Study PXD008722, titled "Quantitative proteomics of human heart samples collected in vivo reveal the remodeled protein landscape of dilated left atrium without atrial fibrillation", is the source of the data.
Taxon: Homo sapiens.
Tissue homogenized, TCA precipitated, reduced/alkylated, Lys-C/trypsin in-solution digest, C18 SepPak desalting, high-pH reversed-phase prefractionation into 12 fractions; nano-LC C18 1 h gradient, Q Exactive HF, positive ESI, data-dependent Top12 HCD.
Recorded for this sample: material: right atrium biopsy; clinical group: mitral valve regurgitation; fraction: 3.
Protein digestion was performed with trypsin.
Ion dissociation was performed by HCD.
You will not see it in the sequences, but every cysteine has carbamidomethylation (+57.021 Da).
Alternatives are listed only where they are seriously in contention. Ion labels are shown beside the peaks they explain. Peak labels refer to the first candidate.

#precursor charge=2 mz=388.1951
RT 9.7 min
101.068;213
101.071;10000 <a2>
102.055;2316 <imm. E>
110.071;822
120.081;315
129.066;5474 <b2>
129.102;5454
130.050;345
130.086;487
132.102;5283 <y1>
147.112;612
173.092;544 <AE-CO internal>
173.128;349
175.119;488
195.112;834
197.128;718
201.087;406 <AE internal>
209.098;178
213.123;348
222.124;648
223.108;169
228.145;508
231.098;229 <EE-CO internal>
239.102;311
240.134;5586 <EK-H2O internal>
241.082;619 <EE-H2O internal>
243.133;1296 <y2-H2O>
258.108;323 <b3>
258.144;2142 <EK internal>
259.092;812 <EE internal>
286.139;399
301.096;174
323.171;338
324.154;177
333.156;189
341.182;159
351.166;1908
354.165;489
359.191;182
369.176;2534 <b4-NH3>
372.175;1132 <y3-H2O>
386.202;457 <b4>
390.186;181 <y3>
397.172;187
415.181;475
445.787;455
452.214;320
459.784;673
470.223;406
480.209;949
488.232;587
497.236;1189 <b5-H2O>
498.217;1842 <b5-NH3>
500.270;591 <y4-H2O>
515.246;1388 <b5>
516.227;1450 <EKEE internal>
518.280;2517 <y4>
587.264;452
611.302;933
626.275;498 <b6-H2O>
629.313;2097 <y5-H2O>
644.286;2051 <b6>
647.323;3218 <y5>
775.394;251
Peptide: GAEKEEL (0.99)
Molecular formula: C32H54N8O14
Backbone bonds with an ion: 5 of 6
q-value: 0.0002